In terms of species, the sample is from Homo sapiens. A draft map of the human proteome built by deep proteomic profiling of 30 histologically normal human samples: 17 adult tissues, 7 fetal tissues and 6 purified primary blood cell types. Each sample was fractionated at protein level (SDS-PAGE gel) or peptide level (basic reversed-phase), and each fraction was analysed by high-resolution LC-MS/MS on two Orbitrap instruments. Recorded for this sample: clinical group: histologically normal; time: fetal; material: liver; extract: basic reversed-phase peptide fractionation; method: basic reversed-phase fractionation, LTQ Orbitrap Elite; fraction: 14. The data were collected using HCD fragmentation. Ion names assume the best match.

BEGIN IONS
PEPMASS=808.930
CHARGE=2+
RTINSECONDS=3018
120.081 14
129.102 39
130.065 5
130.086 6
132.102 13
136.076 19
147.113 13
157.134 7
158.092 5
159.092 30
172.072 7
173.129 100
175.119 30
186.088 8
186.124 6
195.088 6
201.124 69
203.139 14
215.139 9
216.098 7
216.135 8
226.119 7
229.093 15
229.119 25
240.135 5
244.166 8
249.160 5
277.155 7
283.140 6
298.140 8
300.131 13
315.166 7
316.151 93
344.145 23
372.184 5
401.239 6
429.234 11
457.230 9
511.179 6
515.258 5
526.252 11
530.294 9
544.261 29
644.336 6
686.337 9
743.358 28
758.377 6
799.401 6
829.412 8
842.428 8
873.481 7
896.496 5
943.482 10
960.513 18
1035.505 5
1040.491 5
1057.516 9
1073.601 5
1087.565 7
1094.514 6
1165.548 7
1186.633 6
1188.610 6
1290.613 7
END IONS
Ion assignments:
- 132.102: y(1)
- 203.139: y(2)
- 530.294: y(6)
- 644.336: y(7)
- 873.481: y(9)
- 960.513: y(10)
- 1073.601: y(11)
- 201.124: b(2)
- 316.151: b(3)
- 429.234: b(4)
- 544.261: b(5)
- 1087.565: b(10)
- 1186.633: b(11)
- 943.482: y(10)-17
- 298.140: b(3)-18
- 526.252: b(5)-18
- 173.129: a(2)
- 401.239: a(4)
- 172.072: internal NG
- 186.088: internal GGA
- 216.098: internal TN
- 216.135: internal SK
- 229.093: internal NGG
- 229.119: internal LD
- 300.131: internal NGGA
- 315.166: internal TNV
- 344.145: internal DLD
- 457.230: internal LDLD
Proposed sequence: SLDLDISKTNVNGGAI [99%]
Mods: none
Monoisotopic mass: 1615.8417 Da
Share of listed intensity explained: 60%
Bond coverage: 11 of 15
Protein: 3-ketoacyl-CoA thiolase, mitochondrial (ACAA2, P42765)
Observed mass: 1615.845 Da
Apparently also in the isolation window: DEHEHTYQDKEEVVLWMNTVGPYHNR [z=4] - y(1) 175.119, b(4) 511.179, y(5) 686.337, y(6) 743.358, y(7) 842.428, y(9) 1057.516